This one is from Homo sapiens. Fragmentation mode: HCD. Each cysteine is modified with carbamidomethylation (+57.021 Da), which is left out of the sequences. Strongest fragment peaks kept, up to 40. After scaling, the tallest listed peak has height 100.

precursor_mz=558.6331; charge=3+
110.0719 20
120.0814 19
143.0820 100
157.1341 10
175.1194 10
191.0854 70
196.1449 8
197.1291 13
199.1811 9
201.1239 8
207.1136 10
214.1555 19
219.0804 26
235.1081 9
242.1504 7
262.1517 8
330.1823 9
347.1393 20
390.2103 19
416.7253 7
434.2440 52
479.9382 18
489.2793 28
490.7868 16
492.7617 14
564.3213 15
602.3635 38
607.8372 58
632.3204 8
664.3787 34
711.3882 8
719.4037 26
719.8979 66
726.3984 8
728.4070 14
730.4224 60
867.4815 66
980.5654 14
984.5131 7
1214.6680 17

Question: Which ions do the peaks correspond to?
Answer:
* 175.1194 = y1 +R
* 262.1517 = y2 +S
* 390.2103 = y3 +Q
* 489.2793 = y4 +V
* 602.3635 = y5 +L
* 730.4224 = y6 +Q
* 867.4815 = y7 +H
* 434.2440 = y7++
* 980.5654 = y8 +I
* 490.7868 = y8++
* 564.3213 = y9++ +F
* 1214.6680 = y10 +S
* 607.8372 = y10++
* 664.3787 = y11++ +I
* 728.4070 = y12++ +Q
* 219.0804 = b2 +SM
* 347.1393 = b3 +Q
* 719.4037 = y12-H2O++
* 719.8979 = y12-NH3++
* 191.0854 = a2
* 201.1239 = internal-IS
* 207.1136 = internal-SF-CO
* 214.1555 = internal-QI-CO
* 235.1081 = internal-SF
* 242.1504 = internal-QI
* 110.0719 = imm H
* 120.0814 = imm F

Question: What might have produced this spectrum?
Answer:
1) SMQISFIHQLVQSR (confident)

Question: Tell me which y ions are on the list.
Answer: y1, y2, y3, y4, y5, y6, y7, y8, y9, y10, y11 and y12.

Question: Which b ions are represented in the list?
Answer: b2 and b3.